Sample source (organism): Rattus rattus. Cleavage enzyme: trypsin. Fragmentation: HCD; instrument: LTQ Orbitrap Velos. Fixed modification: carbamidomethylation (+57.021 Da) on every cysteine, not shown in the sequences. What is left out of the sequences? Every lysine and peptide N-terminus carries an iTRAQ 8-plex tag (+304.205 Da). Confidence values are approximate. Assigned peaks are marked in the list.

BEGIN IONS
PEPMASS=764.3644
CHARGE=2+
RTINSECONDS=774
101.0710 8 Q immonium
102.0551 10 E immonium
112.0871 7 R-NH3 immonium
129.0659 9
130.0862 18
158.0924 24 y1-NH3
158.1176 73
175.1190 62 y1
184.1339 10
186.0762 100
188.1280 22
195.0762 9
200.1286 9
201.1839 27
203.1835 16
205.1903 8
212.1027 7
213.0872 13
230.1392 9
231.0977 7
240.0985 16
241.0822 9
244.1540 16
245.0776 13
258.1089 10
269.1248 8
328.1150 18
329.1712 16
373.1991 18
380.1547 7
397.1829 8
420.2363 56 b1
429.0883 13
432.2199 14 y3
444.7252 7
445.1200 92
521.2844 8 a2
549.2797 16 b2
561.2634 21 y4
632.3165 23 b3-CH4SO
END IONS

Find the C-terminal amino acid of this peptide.
It is arginine (R).

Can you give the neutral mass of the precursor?
1526.714 Da, calculated as (m/z − 1.00728) × 2.

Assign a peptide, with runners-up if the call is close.
DEM[Oxidation]VATEQER (confidence 99%)